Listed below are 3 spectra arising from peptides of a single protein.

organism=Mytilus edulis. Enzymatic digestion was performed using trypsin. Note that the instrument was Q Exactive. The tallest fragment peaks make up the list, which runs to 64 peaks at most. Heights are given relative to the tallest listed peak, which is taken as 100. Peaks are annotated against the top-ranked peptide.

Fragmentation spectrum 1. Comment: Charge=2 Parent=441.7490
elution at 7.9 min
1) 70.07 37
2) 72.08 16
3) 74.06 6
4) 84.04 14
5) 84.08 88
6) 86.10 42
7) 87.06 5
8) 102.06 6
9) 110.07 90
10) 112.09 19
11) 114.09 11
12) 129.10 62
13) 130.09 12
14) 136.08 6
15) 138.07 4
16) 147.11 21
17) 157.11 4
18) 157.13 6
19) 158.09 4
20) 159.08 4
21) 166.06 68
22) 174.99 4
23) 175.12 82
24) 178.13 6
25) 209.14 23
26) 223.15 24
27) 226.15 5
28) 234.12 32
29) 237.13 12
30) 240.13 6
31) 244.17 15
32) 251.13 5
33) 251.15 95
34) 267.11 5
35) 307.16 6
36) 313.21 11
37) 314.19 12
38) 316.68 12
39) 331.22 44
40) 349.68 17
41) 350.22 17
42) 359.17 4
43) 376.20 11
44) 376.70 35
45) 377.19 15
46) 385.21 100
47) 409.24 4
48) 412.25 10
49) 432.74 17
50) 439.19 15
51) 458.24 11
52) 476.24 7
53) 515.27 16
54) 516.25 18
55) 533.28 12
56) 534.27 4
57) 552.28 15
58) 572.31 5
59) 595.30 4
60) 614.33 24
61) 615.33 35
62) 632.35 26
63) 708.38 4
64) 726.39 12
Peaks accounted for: y1 +R (175.12), y2 +R (331.22), y4 +SD (533.28), y5 +V (632.35), y5++ (316.68), y6++ +H (385.21), b2 +IH (251.15), b3 +V (350.22), b5 +SD (552.28), b6 +R (708.38), y1-H2O (157.11), y1-NH3 (158.09), y2-H2O (313.21), y2-NH3 (314.19), y4-H2O (515.27), y4-NH3 (516.25), y5-H2O (614.33), y5-NH3 (615.33), y6-H2O++ (376.20), y6-NH3++ (376.70), a2 (223.15), p-H2O++ (432.74), int(HV-CO) (209.14), int(HV) (237.13), int(SDR) (359.17), int(HVSD) (439.19), int(VSDR) (458.24), imm. V (72.08), imm. L/I (86.10), imm. H (110.07), imm. R-NH3 (112.09)
Best candidate: IHVSDRR (confidence 0.99)

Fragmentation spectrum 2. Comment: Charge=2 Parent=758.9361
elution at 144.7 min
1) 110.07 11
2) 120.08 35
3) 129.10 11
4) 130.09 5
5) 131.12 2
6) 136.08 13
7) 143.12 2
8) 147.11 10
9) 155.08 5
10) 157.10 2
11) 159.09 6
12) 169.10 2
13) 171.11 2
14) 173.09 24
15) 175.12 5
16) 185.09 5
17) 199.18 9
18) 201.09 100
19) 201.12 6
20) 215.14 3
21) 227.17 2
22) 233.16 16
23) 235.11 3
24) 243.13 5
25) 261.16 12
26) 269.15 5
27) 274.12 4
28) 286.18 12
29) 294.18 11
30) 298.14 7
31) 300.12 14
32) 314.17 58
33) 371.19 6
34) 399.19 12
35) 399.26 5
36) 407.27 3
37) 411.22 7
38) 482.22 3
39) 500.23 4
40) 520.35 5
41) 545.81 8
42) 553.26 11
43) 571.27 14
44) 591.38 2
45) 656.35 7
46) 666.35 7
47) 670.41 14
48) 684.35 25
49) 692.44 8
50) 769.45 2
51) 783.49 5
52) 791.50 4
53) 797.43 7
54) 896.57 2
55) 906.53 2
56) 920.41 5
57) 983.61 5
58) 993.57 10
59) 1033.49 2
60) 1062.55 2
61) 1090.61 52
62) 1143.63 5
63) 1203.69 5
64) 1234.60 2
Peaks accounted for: y1 +K (147.11), y2 +F (294.18), y3 +I (407.27), y4 +L (520.35), y5 +A (591.38), y6 +T (692.44), y7 +V (791.50), y8 +D (906.53), y9 +S (993.57), y10 +P (1090.61), y10++ (545.81), y11 +L (1203.69), b2 +AE (201.09), b3 +L (314.17), y1-H2O (129.10), y1-NH3 (130.09), a2 (173.09), a3 (286.18), int(PS-CO) (157.10), int(PS) (185.09), int(LL-CO) (199.18), int(VT) (201.12), int(EL-CO) (215.14), int(LL) (227.17), int(IF-CO) (233.16), int(EL) (243.13), int(IF) (261.16), int(PSD) (300.12), int(PSDV) (399.19), int(TALI) (399.26), int(PSDVTA) (571.27), imm. F (120.08)
Best candidate: AELLPSDVTALIFK (confidence 0.99)

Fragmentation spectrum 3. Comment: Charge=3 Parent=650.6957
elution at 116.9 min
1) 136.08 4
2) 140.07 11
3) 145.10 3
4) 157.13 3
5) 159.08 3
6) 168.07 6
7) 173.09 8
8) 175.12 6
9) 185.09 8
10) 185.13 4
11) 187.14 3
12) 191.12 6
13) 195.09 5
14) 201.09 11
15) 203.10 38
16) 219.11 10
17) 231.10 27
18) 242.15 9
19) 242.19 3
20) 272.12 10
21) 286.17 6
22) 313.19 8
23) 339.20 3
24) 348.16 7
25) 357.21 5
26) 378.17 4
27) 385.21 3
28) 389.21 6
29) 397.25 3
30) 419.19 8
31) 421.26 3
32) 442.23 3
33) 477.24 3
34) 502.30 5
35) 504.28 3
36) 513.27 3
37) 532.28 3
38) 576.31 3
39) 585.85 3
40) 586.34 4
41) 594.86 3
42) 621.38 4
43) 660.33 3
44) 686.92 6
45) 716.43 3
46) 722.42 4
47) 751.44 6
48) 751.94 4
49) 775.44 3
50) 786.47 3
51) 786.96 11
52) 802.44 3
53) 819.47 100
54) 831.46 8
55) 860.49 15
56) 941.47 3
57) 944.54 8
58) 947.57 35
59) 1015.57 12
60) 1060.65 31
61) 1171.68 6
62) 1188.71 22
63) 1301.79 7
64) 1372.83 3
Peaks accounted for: y1 +R (175.12), y3 +FV (421.26), y5 +SL (621.38), y6 +T (722.42), y7 +P (819.47), y8 +K (947.57), y9 +L (1060.65), y10 +Q (1188.71), y10++ (594.86), y11 +L (1301.79), y12 +A (1372.83), y12++ (686.92), y13++ +E (751.44), y14++ +A (786.96), y15++ +F (860.49), b2 +TE (231.10), b3 +F (378.17), y7-NH3 (802.44), y10-NH3 (1171.68), y10-H2O++ (585.85), y10-NH3++ (586.34), a2 (203.10), int(AL-CO) (157.13), int(AL) (185.13), int(FA-CO) (191.12), int(AE) (201.09), int(FA) (219.11), int(LQ) (242.15), int(LK) (242.19), int(AEA) (272.12), int(ALQ) (313.19), int(EFA) (348.16), int(AEAL) (385.21), int(FAEA) (419.19), int(EALQ) (442.23)
Best candidate: TEFAEALQLKPTSLFVR (confidence 0.99)
Probable co-eluting peptide: TAIAIDTIINQK, charge 2, m/z 650.88; its peaks: b2 (173.09), b3 (286.17), b4 (357.21), y3 (389.21), y4 (502.30), y6 (716.43), y7 (831.46), y8 (944.54), y9 (1015.57)

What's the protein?
DUOX (MEDL_49121, A0A8S3TS27).

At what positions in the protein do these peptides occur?
IHVSDRR (190-196), TEFAEALQLKPTSLFVR (331-347), AELLPSDVTALIFK (780-793).

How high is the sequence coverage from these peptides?
38 of 1052 residues (4%).